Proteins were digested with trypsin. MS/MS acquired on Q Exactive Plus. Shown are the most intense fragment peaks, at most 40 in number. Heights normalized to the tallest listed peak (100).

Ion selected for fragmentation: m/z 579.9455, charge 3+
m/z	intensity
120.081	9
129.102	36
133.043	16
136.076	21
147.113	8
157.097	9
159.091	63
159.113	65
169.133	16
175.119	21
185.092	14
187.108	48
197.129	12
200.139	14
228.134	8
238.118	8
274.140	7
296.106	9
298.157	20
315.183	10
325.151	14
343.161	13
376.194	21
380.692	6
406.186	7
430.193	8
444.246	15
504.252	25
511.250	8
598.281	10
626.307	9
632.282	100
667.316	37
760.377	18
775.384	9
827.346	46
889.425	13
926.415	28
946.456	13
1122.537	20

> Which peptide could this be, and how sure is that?
SVSPSASPVVC[+57.0215]YQSNR, 0.99

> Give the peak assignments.
175.119 y1 +R, 376.194 y3 +SN, 504.252 y4 +Q, 667.316 y5 +Y, 827.346 y6 +C[+57.0215], 926.415 y7 +V, 1122.537 y9 +PV, 187.108 b2 +SV, 274.140 b3 +S, 511.250 b6-18, 598.281 b7-18, 159.113 a2, 157.097 internal-SP-28, 169.133 internal-PV-28, 185.092 internal-SP, 197.129 internal-PV, 343.161 internal-SPSA, 133.043 C(cam) immonium, 136.076 Y immonium

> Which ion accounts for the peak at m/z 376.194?
At m/z 376.194 the ion is y3, which denotes the last 3 residues (SNR), charge 1+.

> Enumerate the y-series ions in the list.
y1, y3, y4, y5, y6, y7 and y9.

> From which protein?
Follistatin-related protein 1 (FSTL1, A0A8C0RGH3), residues 342 to 357.

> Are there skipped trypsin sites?
Zero missed sites.